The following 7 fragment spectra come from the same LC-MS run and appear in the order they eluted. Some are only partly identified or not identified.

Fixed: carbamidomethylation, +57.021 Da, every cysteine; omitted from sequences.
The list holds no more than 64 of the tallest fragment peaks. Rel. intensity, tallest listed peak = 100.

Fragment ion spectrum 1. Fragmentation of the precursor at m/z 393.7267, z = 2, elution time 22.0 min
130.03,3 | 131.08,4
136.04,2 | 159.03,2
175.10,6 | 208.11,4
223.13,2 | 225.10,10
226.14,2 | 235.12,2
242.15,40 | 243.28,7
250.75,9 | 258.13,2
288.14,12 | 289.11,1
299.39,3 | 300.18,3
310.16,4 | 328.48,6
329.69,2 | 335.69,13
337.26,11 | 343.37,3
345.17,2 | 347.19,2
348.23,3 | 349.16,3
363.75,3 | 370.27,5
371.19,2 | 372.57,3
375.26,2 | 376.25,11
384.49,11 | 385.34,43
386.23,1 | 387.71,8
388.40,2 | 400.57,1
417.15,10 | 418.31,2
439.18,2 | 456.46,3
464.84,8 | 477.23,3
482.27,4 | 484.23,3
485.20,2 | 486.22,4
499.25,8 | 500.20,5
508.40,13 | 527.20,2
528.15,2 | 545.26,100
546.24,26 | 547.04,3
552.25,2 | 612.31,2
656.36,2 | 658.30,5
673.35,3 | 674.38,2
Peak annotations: y1 at 175.10, b3-NH3 at 225.10, b3 at 242.15, y2 at 288.14, y6^2+ at 337.26, b4 at 370.27, precursor-H2O^2+ at 384.49, y3 at 417.15, y3 13C at 418.31, b5-NH3 at 482.27, b5 at 499.25, y4 at 545.26, y4 13C at 546.24, y6-NH3 at 656.36, y6 at 673.35
Peptide: (ac)-AGAKEIR (confidence 98%)
Precursor error: -0.9 ppm | Observed mass: 785.439 Da

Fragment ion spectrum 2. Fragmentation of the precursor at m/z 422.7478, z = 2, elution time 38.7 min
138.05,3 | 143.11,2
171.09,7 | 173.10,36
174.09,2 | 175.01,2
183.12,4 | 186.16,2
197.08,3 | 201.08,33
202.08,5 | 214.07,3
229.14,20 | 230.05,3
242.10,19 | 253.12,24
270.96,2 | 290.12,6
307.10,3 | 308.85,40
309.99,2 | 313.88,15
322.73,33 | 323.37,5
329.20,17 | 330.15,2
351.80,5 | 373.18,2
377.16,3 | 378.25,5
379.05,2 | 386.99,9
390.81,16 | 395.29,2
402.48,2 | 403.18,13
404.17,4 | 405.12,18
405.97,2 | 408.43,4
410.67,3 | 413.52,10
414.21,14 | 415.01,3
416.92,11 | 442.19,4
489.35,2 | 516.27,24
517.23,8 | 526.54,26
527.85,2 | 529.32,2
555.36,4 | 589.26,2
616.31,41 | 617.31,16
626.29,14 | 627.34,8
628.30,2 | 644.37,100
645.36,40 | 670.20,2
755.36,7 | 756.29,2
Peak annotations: a2 at 173.10, y1 at 175.01, b2-H2O at 183.12, b2 at 201.08, y2 at 290.12, y5-H2O^2+ at 313.88, y5^2+ at 322.73, b3 at 329.20, y3 at 403.18, y3 13C at 404.17, precursor-H2O^2+ at 413.52, b4 at 442.19, y4 at 516.27, y4 13C at 517.23, b5 at 555.36, y5-H2O at 626.29, y5 at 644.37, y5 13C at 645.36
Peptide: TVQILDR (confidence 99%)
Precursor error: -0.4 ppm | Observed mass: 843.481 Da

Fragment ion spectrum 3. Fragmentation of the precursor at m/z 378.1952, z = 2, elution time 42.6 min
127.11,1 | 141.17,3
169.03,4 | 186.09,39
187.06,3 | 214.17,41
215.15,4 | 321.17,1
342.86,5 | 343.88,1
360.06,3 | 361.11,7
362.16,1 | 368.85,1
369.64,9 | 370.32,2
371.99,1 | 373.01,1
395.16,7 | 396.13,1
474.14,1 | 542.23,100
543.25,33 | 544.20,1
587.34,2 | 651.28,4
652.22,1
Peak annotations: -
Peptide: no confident match
Observed mass: 754.376 Da

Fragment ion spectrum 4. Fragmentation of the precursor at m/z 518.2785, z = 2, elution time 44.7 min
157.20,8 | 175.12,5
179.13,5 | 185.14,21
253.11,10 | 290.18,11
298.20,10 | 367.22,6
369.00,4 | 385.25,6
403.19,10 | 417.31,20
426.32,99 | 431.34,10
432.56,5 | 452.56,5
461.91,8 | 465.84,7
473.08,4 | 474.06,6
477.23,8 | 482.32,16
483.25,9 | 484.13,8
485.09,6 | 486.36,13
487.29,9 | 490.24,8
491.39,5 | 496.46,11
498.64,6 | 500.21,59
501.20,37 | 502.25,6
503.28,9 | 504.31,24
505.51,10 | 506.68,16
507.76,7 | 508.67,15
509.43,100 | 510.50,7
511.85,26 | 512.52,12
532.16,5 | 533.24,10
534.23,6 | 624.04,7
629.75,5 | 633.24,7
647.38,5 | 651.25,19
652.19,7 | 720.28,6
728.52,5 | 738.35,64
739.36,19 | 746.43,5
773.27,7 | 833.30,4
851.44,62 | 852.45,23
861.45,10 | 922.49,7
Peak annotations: y1 at 175.12, b2 at 185.14, y4^2+ at 253.11, y2 at 290.18, b3 at 298.20, b4-H2O at 367.22, y3 at 403.19, y7^2+ at 426.32, y8^2+ at 461.91, y4-H2O at 486.36, y4 at 504.31, precursor-H2O^2+ at 509.43, b5 at 532.16, y5 at 651.25, y5 13C at 652.19, y6-H2O at 720.28, b7-H2O at 728.52, y6 at 738.35, y6 13C at 739.36, b7 at 746.43, y7 at 851.44, y7 13C at 852.45, b8 at 861.45, y8 at 922.49
Peptide: LALSM(ox)TIDR (confidence 99%)
Precursor error: -0.6 ppm | Observed mass: 1034.542 Da

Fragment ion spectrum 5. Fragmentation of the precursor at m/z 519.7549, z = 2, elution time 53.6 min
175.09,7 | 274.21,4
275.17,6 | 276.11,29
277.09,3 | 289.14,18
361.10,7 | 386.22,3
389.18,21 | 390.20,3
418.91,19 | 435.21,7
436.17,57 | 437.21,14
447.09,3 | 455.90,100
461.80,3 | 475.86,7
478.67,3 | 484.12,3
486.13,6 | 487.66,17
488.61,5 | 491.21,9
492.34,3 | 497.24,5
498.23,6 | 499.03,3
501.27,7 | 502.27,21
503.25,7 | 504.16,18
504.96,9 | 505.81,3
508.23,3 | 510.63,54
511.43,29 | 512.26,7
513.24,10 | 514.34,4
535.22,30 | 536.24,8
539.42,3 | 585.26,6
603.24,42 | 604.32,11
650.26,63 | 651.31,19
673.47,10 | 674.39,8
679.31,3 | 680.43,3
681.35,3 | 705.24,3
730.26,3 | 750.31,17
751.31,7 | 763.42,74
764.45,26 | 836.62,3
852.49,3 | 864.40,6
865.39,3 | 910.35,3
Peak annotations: y1 at 175.09, b3 at 276.11, y2 at 289.14, b4 at 389.18, b4 13C at 390.20, y3 at 436.17, y3 13C at 437.21, y7^2+ at 455.90, b5-H2O at 486.13, y8^2+ at 491.21, b5 at 504.16, precursor-H2O^2+ at 510.63, y4 at 535.22, y4 13C at 536.24, b6-H2O at 585.26, b6 at 603.24, b6 13C at 604.32, y5 at 650.26, y5 13C at 651.31, b7 at 750.31, b7 13C at 751.31, y6 at 763.42, y6 13C at 764.45, b8 at 864.40, b8 13C at 865.39, y7 at 910.35
Peptide: GAM(ox)LDVFNR (confidence 99%)
Precursor error: -1.1 ppm | Observed mass: 1037.495 Da

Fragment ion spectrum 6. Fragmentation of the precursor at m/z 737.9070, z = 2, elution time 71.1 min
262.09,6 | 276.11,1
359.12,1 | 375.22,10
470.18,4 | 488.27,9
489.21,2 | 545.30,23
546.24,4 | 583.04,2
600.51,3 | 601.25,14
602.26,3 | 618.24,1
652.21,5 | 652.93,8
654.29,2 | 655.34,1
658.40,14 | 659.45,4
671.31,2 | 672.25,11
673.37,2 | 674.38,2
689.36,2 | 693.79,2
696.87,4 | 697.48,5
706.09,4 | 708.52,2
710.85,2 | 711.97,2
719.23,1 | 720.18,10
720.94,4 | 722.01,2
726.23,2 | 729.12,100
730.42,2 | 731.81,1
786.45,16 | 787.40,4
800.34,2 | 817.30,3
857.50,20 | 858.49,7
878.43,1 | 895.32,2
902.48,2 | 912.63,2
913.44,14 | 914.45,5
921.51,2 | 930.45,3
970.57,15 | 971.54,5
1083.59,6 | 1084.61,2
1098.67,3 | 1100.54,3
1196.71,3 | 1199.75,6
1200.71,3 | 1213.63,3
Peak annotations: y2 at 262.09, y3 at 375.22, y4-H2O at 470.18, y4 at 488.27, y4 13C at 489.21, y5 at 545.30, y5 13C at 546.24, y11^2+ at 600.51, b5-NH3 at 601.25, b5-NH3 13C at 602.26, y6 at 658.40, y6 13C at 659.45, b6-NH3 at 672.25, b6-NH3 13C at 673.37, b6 at 689.36, precursor-H2O^2+ at 729.12, y7 at 786.45, y7 13C at 787.40, b7-NH3 at 800.34, b7 at 817.30, y8 at 857.50, y8 13C at 858.49, b8-NH3 at 913.44, b8-NH3 13C at 914.45, b8 at 930.45, y9 at 970.57, y9 13C at 971.54, b10-NH3 at 1083.59, b10-NH3 13C at 1084.61, y10 at 1098.67, b10 at 1100.54, b11-NH3 at 1196.71, y11 at 1199.75, y11 13C at 1200.71, b11 at 1213.63
Peptide: QM(ox)TQLAQLGLLSR (confidence 99%)
Precursor error: +1.4 ppm | Observed mass: 1473.799 Da

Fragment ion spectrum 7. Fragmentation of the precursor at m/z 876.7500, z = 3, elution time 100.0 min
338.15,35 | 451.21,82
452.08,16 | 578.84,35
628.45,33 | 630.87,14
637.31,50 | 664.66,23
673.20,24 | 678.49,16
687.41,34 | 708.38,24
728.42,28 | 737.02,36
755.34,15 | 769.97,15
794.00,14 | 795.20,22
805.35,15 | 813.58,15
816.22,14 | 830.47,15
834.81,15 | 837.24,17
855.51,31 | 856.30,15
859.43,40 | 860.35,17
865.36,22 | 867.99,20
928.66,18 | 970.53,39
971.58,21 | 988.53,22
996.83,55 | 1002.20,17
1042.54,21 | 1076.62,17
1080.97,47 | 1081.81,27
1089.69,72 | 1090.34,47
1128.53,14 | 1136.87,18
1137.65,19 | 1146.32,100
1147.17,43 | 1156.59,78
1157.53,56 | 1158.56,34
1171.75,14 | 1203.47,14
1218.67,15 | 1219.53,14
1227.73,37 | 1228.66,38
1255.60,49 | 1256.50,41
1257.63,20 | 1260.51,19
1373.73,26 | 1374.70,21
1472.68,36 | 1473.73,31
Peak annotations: y2 at 338.15, y3 at 451.21, y3 13C at 452.08, y8^2+ at 578.84, y9^2+ at 628.45, b13^2+ at 630.87, y4 at 637.31, b14-H2O^2+ at 678.49, b14^2+ at 687.41, y5 at 708.38, b15^2+ at 737.02, b8-H2O at 755.34, y6 at 855.51, y15^2+ at 928.66, y7 at 970.53, y7 13C at 971.58, b19^2+ at 996.83, b20^2+ at 1089.69, b21^2+ at 1146.32, y8 at 1156.59, y8 13C at 1157.53, b12 at 1203.47, b22-H2O^2+ at 1218.67, b22^2+ at 1227.73, y9 at 1255.60, y9 13C at 1256.50, b13 at 1260.51, b14 at 1373.73, b14 13C at 1374.70, b15 at 1472.68, b15 13C at 1473.73
Peptide: TTLAGDTLDNSNGIVWDM(ox)AWLYR (confidence 99%)
Precursor error: -1.7 ppm | Observed mass: 2627.228 Da

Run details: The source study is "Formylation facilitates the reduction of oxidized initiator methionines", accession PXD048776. The sample analysed here came from Escherichia coli. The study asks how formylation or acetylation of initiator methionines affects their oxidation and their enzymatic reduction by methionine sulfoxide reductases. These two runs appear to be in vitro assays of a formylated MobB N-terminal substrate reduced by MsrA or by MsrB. The sample: method: C18 nanoLC, Orbitrap Fusion Lumos, positive mode, DDA CID. Protein digestion was performed with trypsin. Ion dissociation was performed by CID. Expect fragment mass errors of up to 0.5 m/z.